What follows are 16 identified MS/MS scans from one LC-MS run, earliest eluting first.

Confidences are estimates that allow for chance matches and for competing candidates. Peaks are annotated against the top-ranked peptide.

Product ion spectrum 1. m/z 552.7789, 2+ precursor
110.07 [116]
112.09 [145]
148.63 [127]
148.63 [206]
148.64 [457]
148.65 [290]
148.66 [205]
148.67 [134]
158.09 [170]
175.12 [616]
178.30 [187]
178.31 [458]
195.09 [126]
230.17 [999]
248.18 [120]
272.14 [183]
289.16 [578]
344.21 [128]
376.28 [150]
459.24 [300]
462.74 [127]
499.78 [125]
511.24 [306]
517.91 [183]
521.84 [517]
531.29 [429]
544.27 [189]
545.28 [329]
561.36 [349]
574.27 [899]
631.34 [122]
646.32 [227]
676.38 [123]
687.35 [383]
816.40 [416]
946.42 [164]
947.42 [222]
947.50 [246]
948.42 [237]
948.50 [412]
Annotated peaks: 175.12 is y1+ | 289.16 is y2+ | 531.29 is y4+ | 646.32 is y5+ | 344.21 is b1+ | 459.24 is b2+ | 574.27 is b3+ | 687.35 is b4+ | 816.40 is b5+ | 158.09 is y1-NH3+ | 272.14 is y2-NH3+ | 544.27 is precursor-NH3++ | 112.09 is imm R-NH3 | 230.17 is intact tag
Plausible peptides:
* [TMT6plex]-NDDIENR, probability 99%
Precursor error: +2.0 ppm
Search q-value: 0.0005
Residues the ladder does not order: none

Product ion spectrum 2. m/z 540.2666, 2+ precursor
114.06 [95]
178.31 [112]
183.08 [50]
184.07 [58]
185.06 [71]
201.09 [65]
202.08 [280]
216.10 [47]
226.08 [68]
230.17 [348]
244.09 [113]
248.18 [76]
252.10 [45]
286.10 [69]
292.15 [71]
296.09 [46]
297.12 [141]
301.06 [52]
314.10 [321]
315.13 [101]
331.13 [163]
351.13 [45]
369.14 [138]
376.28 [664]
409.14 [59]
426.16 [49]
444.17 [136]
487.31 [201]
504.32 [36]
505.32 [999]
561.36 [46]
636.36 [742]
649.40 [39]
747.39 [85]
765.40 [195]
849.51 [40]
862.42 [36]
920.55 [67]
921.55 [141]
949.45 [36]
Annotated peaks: 376.28 is y1+ | 505.32 is y2+ | 636.36 is y3+ | 765.40 is y4+ | 114.06 is b1+ | 201.09 is b2+ | 315.13 is b3+ | 444.17 is b4+ | 487.31 is y2-H2O+ | 747.39 is y4-H2O+ | 862.42 is y5-NH3+ | 949.45 is y6-NH3+ | 183.08 is b2-H2O+ | 297.12 is b3-H2O+ | 426.16 is b4-H2O+ | 184.07 is internal-SN-H2O | 202.08 is internal-SN | 216.10 is internal-NE-CO | 226.08 is internal-NE-H2O | 244.09 is internal-NE | 331.13 is internal-SNE | 230.17 is intact tag
Plausible peptides:
* [Acetyl]-ASNEMEK[TMT6plex], probability 99%
Precursor error: +1.7 ppm
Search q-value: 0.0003
Residues the ladder does not order: none

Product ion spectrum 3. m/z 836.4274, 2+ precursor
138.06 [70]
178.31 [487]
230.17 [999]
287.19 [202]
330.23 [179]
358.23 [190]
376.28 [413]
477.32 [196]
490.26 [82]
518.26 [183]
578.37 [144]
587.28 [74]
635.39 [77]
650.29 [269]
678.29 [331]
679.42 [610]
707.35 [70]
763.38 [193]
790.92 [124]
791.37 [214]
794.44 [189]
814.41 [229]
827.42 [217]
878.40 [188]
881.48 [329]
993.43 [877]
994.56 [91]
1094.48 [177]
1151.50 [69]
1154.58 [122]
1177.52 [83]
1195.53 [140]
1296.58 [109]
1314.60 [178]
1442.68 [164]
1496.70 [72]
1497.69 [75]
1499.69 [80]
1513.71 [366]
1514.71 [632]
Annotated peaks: 376.28 is y1+ | 477.32 is y2+ | 578.37 is y3+ | 679.42 is y4+ | 794.44 is y5+ | 881.48 is y6+ | 994.56 is y7+ | 1154.58 is y8+ | 287.19 is b1+ | 358.23 is b2+ | 518.26 is b3+ | 678.29 is b4+ | 791.37 is b5+ | 878.40 is b6+ | 993.43 is b7+ | 1094.48 is b8+ | 1195.53 is b9+ | 1296.58 is b10+ | 1177.52 is b9-H2O+ | 330.23 is a2+ | 490.26 is a3+ | 650.29 is a4+ | 763.38 is a5+ | 827.42 is precursor-H2O++ | 230.17 is intact tag
Plausible peptides:
* [TMT6plex]-GAC[Carbamidomethyl]C[Carbamidomethyl]LSDTTTK[TMT6plex], probability 99%
Precursor error: +1.7 ppm
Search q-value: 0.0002
Residues the ladder does not order: none

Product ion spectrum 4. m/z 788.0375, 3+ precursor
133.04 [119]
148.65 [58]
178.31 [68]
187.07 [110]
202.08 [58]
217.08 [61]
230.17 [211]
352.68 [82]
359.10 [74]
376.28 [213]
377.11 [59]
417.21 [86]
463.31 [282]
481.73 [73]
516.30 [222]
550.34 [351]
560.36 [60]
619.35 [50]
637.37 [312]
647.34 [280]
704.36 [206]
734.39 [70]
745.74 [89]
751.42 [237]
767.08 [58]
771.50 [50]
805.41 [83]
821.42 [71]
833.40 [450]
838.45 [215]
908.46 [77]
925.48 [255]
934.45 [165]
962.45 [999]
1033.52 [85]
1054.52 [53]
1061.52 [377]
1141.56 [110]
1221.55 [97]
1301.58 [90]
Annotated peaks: 376.28 is y1+ | 463.31 is y2+ | 550.34 is y3+ | 637.37 is y4+ | 751.42 is y5+ | 838.45 is y6+ | 925.48 is y7+ | 1054.52 is y8+ | 1141.56 is y9+ | 1301.58 is y10+ | 516.30 is b3+ | 647.34 is b4+ | 704.36 is b5+ | 833.40 is b6+ | 962.45 is b7+ | 1061.52 is b8+ | 1221.55 is b9+ | 734.39 is y5-NH3+ | 821.42 is y6-NH3+ | 908.46 is y7-NH3+ | 805.41 is a6+ | 934.45 is a7+ | 1033.52 is a8+ | 187.07 is internal-GE | 202.08 is internal-SN | 217.08 is internal-SE | 359.10 is internal-C[Carbamidomethyl]SE-H2O | 377.11 is internal-C[Carbamidomethyl]SE | 133.04 is imm C(cam) | 230.17 is intact tag
Plausible peptides:
* [TMT6plex]-GTQMGEEVC[Carbamidomethyl]SESSNSSSK[TMT6plex], probability 99%
Precursor error: +3.2 ppm
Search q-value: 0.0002
Source protein: Expressed protein (At2g20410, Q9SK61)
Taxon: Arabidopsis thaliana
Residues the ladder does not order: G1-Q3

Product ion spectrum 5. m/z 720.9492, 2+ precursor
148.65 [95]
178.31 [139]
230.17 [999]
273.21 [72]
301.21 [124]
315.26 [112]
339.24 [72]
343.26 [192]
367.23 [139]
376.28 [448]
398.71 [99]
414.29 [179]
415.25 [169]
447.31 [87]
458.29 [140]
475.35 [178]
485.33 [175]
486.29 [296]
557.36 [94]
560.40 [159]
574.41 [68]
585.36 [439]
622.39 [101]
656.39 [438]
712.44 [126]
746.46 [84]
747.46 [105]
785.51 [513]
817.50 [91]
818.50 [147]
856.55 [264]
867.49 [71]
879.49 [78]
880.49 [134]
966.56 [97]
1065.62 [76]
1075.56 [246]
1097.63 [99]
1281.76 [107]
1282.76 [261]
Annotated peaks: 376.28 is y1+ | 475.35 is y2+ | 574.41 is y3+ | 785.51 is y5+ | 856.55 is y6+ | 301.21 is b1+ | 415.25 is b2+ | 486.29 is b3+ | 585.36 is b4+ | 656.39 is b5+ | 867.49 is b7+ | 966.56 is b8+ | 1065.62 is b9+ | 273.21 is a1+ | 458.29 is a3+ | 557.36 is a4+ | 712.44 is precursor-NH3++ | 230.17 is intact tag
Plausible peptides:
* [TMT6plex]-ANAVAPNVVK[TMT6plex], probability 99%
Precursor error: -1.9 ppm
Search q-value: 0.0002
Residues the ladder does not order: P6-N7
Probably mixed in: [TMT6plex]-IAAHAADLAK[TMT6plex] [z=2] - 414.29 is b2+ | 447.31 is y2+ | 485.33 is b3+ | 560.40 is y3+ | 622.39 is b4+ | 746.46 is y5+ | 817.50 is y6+ | 879.49 is b7+

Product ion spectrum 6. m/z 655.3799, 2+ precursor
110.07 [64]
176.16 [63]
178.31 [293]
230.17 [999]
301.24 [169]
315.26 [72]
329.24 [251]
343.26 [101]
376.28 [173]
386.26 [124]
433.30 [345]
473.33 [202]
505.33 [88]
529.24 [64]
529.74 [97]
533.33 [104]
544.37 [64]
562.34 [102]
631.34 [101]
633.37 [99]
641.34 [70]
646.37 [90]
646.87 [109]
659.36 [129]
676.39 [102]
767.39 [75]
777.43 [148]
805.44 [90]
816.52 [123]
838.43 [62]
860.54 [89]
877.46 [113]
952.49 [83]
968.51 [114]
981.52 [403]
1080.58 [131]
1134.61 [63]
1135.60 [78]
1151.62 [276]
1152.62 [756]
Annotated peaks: 376.28 is y1+ | 433.30 is y2+ | 562.34 is y3+ | 676.39 is y4+ | 777.43 is y5+ | 981.52 is y7+ | 329.24 is b1+ | 386.26 is b2+ | 533.33 is b3+ | 877.46 is b6+ | 659.36 is y4-NH3+ | 301.24 is a1+ | 505.33 is a3+ | 646.37 is precursor-H2O++ | 646.87 is precursor-NH3++ | 230.17 is intact tag
Plausible peptides:
* [TMT6plex]-VGFTNEGK[TMT6plex], probability 99%
Precursor error: +0.7 ppm
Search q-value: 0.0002
Residues the ladder does not order: none

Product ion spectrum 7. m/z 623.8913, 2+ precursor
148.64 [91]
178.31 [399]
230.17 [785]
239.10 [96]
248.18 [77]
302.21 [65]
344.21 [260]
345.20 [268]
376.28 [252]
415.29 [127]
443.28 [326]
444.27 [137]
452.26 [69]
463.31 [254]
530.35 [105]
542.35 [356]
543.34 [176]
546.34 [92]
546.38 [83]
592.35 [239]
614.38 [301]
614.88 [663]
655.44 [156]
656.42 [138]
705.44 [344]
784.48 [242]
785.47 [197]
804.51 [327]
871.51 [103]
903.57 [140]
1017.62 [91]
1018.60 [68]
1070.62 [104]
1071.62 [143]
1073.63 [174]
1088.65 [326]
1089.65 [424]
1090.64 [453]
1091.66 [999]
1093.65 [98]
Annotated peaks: 376.28 is y1+ | 463.31 is y2+ | 592.35 is y3+ | 705.44 is y4+ | 804.51 is y5+ | 903.57 is y6+ | 344.21 is b1+ | 443.28 is b2+ | 542.35 is b3+ | 655.44 is b4+ | 784.48 is b5+ | 871.51 is b6+ | 415.29 is a2+ | 230.17 is intact tag
Plausible peptides:
* [TMT6plex]-NVVLESK[TMT6plex], probability 99%
Precursor error: -1.4 ppm
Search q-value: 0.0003
Residues the ladder does not order: none

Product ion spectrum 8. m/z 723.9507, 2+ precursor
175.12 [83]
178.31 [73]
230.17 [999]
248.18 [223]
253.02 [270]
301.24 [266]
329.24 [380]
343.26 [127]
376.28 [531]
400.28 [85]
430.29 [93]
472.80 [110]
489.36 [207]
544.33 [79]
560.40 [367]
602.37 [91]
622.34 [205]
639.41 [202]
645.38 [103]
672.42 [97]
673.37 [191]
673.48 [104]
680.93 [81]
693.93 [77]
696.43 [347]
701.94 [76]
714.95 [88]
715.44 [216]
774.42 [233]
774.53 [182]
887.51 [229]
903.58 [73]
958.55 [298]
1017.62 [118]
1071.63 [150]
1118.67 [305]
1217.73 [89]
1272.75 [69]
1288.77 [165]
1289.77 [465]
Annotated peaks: 376.28 is y1+ | 489.36 is y2+ | 560.40 is y3+ | 673.48 is y4+ | 774.53 is y5+ | 903.58 is y6+ | 1017.62 is y7+ | 1118.67 is y8+ | 329.24 is b1+ | 430.29 is b2+ | 544.33 is b3+ | 673.37 is b4+ | 774.42 is b5+ | 887.51 is b6+ | 958.55 is b7+ | 1071.63 is b8+ | 301.24 is a1+ | 645.38 is a4+ | 714.95 is precursor-H2O++ | 715.44 is precursor-NH3++ | 230.17 is intact tag
Plausible peptides:
* [TMT6plex]-VTNETIALK[TMT6plex], probability 99%
Precursor error: +0.6 ppm
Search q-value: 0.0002
Residues the ladder does not order: none

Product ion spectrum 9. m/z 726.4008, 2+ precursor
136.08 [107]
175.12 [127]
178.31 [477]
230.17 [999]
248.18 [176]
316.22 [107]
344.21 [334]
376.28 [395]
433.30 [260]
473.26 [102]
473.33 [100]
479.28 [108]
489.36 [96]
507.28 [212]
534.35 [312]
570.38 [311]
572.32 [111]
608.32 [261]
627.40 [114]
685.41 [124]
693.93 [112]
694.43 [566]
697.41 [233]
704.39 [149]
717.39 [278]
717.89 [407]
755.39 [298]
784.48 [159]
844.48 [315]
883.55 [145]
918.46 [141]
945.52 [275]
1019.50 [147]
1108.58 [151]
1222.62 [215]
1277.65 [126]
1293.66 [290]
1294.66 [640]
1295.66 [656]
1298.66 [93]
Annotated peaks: 376.28 is y1+ | 433.30 is y2+ | 534.35 is y3+ | 697.41 is y4+ | 844.48 is y5+ | 945.52 is y6+ | 1108.58 is y7+ | 344.21 is b1+ | 507.28 is b2+ | 608.32 is b3+ | 755.39 is b4+ | 918.46 is b5+ | 1019.50 is b6+ | 316.22 is a1+ | 479.28 is a2+ | 717.89 is precursor-NH3++ | 136.08 is imm Y | 230.17 is intact tag
Plausible peptides:
* [TMT6plex]-NYTFYTGK[TMT6plex], probability 99%
Precursor error: +0.6 ppm
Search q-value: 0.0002
Residues the ladder does not order: none

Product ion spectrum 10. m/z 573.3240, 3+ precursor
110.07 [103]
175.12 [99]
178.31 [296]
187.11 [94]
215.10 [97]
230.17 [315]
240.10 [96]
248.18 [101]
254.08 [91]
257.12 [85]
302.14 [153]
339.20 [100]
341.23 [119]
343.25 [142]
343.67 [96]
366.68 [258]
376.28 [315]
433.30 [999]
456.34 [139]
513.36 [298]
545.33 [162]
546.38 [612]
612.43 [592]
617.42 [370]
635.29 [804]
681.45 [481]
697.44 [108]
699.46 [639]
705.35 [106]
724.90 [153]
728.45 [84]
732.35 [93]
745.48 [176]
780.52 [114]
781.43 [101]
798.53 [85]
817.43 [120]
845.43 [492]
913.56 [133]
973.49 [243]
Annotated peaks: 376.28 is y1+ | 433.30 is y2+ | 546.38 is y3+ | 617.42 is y4+ | 745.48 is y5+ | 635.29 is b3+ | 732.35 is b4+ | 845.43 is b5+ | 973.49 is b6+ | 728.45 is y5-NH3+ | 781.43 is b5-CH4SO+ | 817.43 is a5+ | 257.12 is internal-QQ | 339.20 is internal-PLQ | 230.17 is intact tag
Plausible peptides:
* [TMT6plex]-EM[Oxidation]EPLQQALGK[TMT6plex], probability 99%
Precursor error: +0.9 ppm
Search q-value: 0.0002
Residues the ladder does not order: E1-E3

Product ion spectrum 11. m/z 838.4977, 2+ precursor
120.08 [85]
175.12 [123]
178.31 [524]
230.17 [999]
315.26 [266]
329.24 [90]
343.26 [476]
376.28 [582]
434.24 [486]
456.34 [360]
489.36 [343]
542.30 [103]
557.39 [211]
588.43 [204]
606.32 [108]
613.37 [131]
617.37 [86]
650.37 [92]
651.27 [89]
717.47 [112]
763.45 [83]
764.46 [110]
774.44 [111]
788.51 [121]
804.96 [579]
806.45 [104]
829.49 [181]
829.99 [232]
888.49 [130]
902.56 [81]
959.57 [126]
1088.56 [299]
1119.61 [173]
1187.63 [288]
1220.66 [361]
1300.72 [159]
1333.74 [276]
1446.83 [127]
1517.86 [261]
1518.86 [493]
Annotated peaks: 376.28 is y1+ | 489.36 is y2+ | 588.43 is y3+ | 717.47 is y4+ | 788.51 is y5+ | 902.56 is y6+ | 959.57 is y7+ | 1119.61 is y8+ | 1220.66 is y9+ | 1333.74 is y10+ | 343.26 is b1+ | 456.34 is b2+ | 557.39 is b3+ | 774.44 is b5+ | 888.49 is b6+ | 1088.56 is b8+ | 1187.63 is b9+ | 1300.72 is b10+ | 315.26 is a1+ | 829.49 is precursor-H2O++ | 829.99 is precursor-NH3++ | 230.17 is intact tag
Plausible peptides:
* [TMT6plex]-LLTC[Carbamidomethyl]GNAEVLK[TMT6plex], probability 99%
Precursor error: +3.8 ppm
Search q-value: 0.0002
Residues the ladder does not order: none

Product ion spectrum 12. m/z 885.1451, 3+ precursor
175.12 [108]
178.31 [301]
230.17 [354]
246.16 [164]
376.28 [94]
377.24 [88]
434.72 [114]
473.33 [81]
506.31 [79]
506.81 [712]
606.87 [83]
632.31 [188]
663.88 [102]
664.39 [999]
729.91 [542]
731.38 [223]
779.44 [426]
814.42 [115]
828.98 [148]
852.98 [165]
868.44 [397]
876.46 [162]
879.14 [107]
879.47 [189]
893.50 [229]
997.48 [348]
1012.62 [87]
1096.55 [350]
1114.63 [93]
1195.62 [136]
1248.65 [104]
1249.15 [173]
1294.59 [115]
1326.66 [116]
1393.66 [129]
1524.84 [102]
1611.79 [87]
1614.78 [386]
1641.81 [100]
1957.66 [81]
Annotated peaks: 175.12 is y1+ | 632.31 is y5+ | 731.38 is y6+ | 868.44 is y7+ | 434.72 is y7++ | 997.48 is y8+ | 1096.55 is y9+ | 1195.62 is y10+ | 1326.66 is y11+ | 1641.81 is y14+ | 1012.62 is b5+ | 506.81 is b5++ | 606.87 is b7++ | 664.39 is b8++ | 729.91 is b9++ | 779.44 is b10++ | 828.98 is b11++ | 893.50 is b12++ | 879.14 is precursor-H2O+++ | 879.47 is precursor-NH3+++ | 230.17 is intact tag
Plausible peptides:
* [TMT6plex]-NK[TMT6plex]PVDLSDMVVEHVQQNSR, probability 99%
Precursor error: +2.8 ppm
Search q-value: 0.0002
Residues the ladder does not order: N1-D5, L6-S7, Q15-S18

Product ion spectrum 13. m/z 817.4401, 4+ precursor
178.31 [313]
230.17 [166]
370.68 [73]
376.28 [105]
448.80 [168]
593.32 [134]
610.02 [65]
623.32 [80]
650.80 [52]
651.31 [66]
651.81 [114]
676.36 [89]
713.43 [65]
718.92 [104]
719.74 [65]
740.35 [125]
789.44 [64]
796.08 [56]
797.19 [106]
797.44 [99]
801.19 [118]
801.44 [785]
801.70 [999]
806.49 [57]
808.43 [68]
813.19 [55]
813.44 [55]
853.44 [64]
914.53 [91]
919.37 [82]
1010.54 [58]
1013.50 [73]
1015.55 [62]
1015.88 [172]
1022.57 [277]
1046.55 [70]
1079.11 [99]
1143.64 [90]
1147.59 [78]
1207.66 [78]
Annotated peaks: 376.28 is y1+ | 448.80 is y3++ | 806.49 is y7++ | 914.53 is y9++ | 610.02 is y9+++ | 1022.57 is y11++ | 1079.11 is y12++ | 719.74 is y12+++ | 1143.64 is y13++ | 1207.66 is y14++ | 593.32 is b3+ | 740.35 is b4+ | 853.44 is b5+ | 676.36 is b4-CH4SO+ | 789.44 is b5-CH4SO+ | 1046.55 is b7-CH4SO+ | 801.44 is precursor-CH4SO++++ | 813.19 is precursor-NH3++++ | 230.17 is intact tag | 801.70 is precursor-CH4SO++++ isotope | 813.44 is precursor-NH3++++ isotope
Plausible peptides:
* [TMT6plex]-TFDM[Oxidation]IQEISESENK[TMT6plex]EDYK[TMT6plex]K[TMT6plex], probability 99%
Precursor error: +3.5 ppm
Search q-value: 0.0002
Residues the ladder does not order: T1-D3, S9-E10, S11-E12, N13-D16, Y17-K18

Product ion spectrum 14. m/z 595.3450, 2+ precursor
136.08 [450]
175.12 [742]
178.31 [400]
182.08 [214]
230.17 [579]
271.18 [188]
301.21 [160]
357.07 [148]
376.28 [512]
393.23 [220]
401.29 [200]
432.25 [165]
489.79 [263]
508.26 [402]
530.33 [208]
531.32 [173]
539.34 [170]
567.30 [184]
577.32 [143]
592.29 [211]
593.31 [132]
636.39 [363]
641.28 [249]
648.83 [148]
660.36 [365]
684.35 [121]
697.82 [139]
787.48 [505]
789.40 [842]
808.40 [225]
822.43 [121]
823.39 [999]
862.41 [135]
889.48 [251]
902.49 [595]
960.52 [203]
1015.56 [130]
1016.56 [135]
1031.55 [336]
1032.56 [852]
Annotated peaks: 175.12 is y1+ | 401.29 is y3+ | 530.33 is y4+ | 889.48 is y7+ | 301.21 is b1+ | 432.25 is b2+ | 531.32 is b3+ | 660.36 is b4+ | 789.40 is b5+ | 902.49 is b6+ | 1015.56 is b7+ | 271.18 is y2-NH3+ | 230.17 is intact tag | 1016.56 is b7+ isotope
Plausible peptides:
* [TMT6plex]-AMVEELLR, probability 99%
Precursor error: +1.3 ppm
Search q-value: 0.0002
Residues the ladder does not order: none

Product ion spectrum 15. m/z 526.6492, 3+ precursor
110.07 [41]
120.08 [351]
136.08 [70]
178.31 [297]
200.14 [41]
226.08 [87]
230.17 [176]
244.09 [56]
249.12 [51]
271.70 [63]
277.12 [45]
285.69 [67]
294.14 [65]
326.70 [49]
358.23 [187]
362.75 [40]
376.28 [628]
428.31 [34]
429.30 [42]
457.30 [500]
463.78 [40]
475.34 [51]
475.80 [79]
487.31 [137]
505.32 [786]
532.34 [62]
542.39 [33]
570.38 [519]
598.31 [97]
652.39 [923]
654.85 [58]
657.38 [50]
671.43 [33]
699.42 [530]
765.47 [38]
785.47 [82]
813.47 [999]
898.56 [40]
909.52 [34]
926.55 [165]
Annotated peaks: 376.28 is y1+ | 505.32 is y2+ | 652.39 is y3+ | 326.70 is y3++ | 765.47 is y4+ | 358.23 is b1+ | 457.30 is b2+ | 570.38 is b3+ | 699.42 is b4+ | 813.47 is b5+ | 926.55 is b6+ | 487.31 is y2-H2O+ | 909.52 is b6-NH3+ | 429.30 is a2+ | 542.39 is a3+ | 671.43 is a4+ | 785.47 is a5+ | 898.56 is a6+ | 226.08 is internal-EN-H2O | 244.09 is internal-EN | 249.12 is internal-FE-CO | 277.12 is internal-FE | 120.08 is imm F | 230.17 is intact tag
Plausible peptides:
* [TMT6plex]-QVIENIFEK[TMT6plex], probability 99%
Precursor error: +1.7 ppm
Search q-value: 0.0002
Residues the ladder does not order: none

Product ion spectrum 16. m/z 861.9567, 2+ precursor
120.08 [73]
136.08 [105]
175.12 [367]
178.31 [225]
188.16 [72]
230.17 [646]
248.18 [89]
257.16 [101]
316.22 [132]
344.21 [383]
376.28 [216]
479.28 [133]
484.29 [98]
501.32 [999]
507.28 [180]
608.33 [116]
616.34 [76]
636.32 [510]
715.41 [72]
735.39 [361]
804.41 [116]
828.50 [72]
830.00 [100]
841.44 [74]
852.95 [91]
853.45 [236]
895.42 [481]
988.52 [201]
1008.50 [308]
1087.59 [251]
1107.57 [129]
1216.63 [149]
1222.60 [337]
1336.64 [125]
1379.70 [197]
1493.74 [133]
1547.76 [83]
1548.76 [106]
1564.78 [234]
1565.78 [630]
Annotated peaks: 175.12 is y1+ | 501.32 is y4+ | 616.34 is y5+ | 715.41 is y6+ | 828.50 is y7+ | 988.52 is y8+ | 1087.59 is y9+ | 1216.63 is y10+ | 1379.70 is y11+ | 344.21 is b1+ | 507.28 is b2+ | 636.32 is b3+ | 735.39 is b4+ | 895.42 is b5+ | 1008.50 is b6+ | 1107.57 is b7+ | 1222.60 is b8+ | 1336.64 is b9+ | 257.16 is y2-NH3+ | 484.29 is y4-NH3+ | 316.22 is a1+ | 479.28 is a2+ | 608.33 is a3+ | 852.95 is precursor-H2O++ | 853.45 is precursor-NH3++ | 136.08 is imm Y | 230.17 is intact tag
Plausible peptides:
* [TMT6plex]-NYEVC[Carbamidomethyl]IVDNLVR, probability 99%
Precursor error: +0.9 ppm
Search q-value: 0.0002
Residues the ladder does not order: L10-V11

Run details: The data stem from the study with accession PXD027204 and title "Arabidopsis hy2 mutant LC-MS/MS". Sample: Arabidopsis thaliana. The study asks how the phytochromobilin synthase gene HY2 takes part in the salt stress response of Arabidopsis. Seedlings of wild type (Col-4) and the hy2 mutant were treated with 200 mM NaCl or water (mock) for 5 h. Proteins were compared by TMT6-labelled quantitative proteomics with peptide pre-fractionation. Sample details: strain: Col-4; material: seedlings; genotype: wild type; medium: half-strength Murashige and Skoog, 1% sucrose, agar; fraction: 5. Cleavage enzyme: trypsin. MS2 spectra: HCD, acquired on Orbitrap Fusion Lumos.